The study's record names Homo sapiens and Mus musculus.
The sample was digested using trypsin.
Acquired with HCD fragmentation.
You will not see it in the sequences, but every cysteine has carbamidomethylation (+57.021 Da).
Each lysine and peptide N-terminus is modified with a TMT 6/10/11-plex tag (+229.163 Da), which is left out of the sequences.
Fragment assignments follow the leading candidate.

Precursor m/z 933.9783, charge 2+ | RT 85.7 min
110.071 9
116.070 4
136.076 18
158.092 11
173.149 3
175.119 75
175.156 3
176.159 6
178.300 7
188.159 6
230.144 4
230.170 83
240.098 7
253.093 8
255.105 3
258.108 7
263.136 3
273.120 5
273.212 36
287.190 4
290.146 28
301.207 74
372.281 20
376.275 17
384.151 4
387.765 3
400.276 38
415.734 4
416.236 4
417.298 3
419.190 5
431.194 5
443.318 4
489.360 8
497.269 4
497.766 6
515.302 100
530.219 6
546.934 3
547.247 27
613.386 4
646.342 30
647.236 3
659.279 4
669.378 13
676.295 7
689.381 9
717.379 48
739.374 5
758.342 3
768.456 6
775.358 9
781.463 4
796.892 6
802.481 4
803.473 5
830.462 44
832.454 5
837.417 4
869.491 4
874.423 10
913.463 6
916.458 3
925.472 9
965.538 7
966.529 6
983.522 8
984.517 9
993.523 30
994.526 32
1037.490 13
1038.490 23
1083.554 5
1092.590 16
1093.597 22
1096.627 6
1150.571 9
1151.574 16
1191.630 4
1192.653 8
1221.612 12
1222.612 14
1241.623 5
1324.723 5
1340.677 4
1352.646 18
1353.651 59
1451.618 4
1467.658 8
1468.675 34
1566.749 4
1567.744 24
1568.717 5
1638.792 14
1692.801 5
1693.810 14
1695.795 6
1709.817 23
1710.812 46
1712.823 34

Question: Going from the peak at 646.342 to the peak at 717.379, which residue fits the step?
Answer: Subtraction gives 71.037, which matches the residue mass of alanine (A) (71.037).

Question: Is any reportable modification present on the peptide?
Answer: No.

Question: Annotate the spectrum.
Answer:
m/z 175.12: y1
m/z 290.15: y2
m/z 419.19: y3
m/z 547.25: y4
m/z 676.30: y5
m/z 775.36: y6
m/z 874.42: y7
m/z 1037.49: y8
m/z 1150.57: y9
m/z 1221.61: y10
m/z 1352.65: y11
m/z 1566.75: y13
m/z 301.21: b1
m/z 400.28: b2
m/z 515.30: b3
m/z 646.34: b4
m/z 717.38: b5
m/z 830.46: b6
m/z 993.52: b7
m/z 1092.59: b8
m/z 158.09: y1-NH3
m/z 273.12: y2-NH3
m/z 530.22: y4-NH3
m/z 273.21: a1
m/z 372.28: a2
m/z 689.38: a5
m/z 965.54: a7
m/z 925.47: precursor-NH3++
m/z 240.10: int EQ-H2O
m/z 258.11: int EQ
m/z 431.19: int DMAL
m/z 136.08: Y immonium
m/z 230.17: whole tag
m/z 994.53: b7 iso1
m/z 1222.61: y10 iso1

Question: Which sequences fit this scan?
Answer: {"AVDMALYVVEQEDR": "99%"}

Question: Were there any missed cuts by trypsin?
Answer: Zero.